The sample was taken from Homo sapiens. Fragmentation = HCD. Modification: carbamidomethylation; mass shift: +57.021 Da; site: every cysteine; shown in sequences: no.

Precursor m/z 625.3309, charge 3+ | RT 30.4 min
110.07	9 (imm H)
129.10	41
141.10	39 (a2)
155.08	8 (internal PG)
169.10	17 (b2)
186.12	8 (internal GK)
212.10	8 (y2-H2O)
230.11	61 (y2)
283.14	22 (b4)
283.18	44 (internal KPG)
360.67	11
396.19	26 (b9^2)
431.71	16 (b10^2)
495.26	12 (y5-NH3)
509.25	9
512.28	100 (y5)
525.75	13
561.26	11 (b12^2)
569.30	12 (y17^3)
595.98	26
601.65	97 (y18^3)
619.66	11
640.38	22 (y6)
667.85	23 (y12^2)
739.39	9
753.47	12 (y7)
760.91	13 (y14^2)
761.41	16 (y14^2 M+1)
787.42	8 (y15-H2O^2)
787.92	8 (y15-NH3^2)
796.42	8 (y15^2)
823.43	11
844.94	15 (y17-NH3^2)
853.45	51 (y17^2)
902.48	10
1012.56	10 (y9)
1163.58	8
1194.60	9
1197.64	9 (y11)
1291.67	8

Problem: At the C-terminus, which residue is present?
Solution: It is asparagine (N).

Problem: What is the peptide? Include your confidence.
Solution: APGGASVHNAMQLKPGKPN [0.99]